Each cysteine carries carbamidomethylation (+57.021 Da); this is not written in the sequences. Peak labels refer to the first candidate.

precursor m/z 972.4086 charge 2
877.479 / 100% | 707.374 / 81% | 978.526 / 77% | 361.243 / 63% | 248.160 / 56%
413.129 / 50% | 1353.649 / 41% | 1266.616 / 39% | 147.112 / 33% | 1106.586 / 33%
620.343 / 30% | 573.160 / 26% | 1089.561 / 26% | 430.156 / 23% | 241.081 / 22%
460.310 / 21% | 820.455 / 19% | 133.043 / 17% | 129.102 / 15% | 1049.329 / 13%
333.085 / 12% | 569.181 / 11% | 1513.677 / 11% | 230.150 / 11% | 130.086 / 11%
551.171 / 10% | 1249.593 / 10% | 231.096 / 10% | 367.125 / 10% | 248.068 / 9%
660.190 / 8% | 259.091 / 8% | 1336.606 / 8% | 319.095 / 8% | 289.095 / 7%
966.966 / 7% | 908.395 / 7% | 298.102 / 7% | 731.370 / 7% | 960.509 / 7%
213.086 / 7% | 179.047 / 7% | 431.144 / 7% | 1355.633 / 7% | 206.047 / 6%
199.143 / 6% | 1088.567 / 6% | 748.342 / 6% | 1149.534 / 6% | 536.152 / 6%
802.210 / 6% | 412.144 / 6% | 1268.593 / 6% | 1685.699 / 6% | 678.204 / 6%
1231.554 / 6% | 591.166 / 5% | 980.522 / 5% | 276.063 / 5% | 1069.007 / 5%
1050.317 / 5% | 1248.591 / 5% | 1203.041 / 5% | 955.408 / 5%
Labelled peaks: 147.11 (y1 +K); 248.16 (y2 +T); 361.24 (y3 +L); 460.31 (y4 +V); 620.34 (y5 +C); 707.37 (y6 +S); 820.46 (y7 +L); 877.48 (y8 +G); 978.53 (y9 +T); 1106.59 (y10 +Q); 1266.62 (y11 +C); 1353.65 (y12 +S); 1513.68 (y13 +C); 259.09 (b2 +EE); 431.14 (b4 +GD); 591.17 (b5 +C); 678.20 (b6 +S); 129.10 (y1-H2O); 130.09 (y1-NH3); 230.15 (y2-H2O); 960.51 (y9-H2O); 1088.57 (y10-H2O); 1089.56 (y10-NH3); 1249.59 (y11-NH3); 748.34 (y13-H2O++); 241.08 (b2-H2O); 298.10 (b3-H2O); 413.13 (b4-H2O); 573.16 (b5-H2O); 660.19 (b6-H2O); 1049.33 (b9-H2O); 1050.32 (b9-NH3); 231.10 (a2); 248.07 (internal CS); 276.06 (internal DC); 289.10 (internal CQ); 333.09 (internal GDC); 133.04 (imm(C(cam)))
Best candidate: EEGDCSCQTGLSCVLTK [near certain, 99%]
PTMs: only the fixed ones
Calculated mass: 1942.8071 Da
Precursor error: -2.3 ppm
Matched intensity: 83%
Bonds covered: 14 of 16
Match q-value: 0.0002
Observed mass: 1942.803 Da
Order taken from the database: G3-D4

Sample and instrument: The peptides result from digestion with trypsin. Which fragmentation method? HCD.